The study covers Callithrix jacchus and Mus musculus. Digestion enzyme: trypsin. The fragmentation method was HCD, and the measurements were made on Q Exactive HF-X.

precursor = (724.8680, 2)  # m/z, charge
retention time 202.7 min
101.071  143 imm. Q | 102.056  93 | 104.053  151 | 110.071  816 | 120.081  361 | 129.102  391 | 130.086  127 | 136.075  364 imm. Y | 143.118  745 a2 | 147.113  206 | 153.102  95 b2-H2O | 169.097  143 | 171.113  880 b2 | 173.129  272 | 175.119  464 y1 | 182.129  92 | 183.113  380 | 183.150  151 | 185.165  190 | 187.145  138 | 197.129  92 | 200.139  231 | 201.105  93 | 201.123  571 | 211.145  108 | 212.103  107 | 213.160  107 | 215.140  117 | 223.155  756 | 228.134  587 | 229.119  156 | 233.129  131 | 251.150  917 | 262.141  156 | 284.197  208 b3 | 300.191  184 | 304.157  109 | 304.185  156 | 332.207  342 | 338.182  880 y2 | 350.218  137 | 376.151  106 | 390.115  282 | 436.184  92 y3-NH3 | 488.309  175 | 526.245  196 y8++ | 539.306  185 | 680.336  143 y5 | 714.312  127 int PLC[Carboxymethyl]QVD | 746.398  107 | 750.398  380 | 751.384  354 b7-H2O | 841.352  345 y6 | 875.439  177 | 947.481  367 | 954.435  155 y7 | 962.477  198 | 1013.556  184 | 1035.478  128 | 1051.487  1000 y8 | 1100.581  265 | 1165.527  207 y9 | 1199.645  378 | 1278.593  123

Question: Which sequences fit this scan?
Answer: AVLNPLC[Carboxymethyl]QVDYR [90%]
Another precursor seems to contribute: HLVSPEALDLLDK, charge 2, m/z 725.40; its peaks: y1 147.113, b2 251.150, y2 262.141, b3 350.218, y4 488.309, y9 1013.556, y10 1100.581, y11 1199.645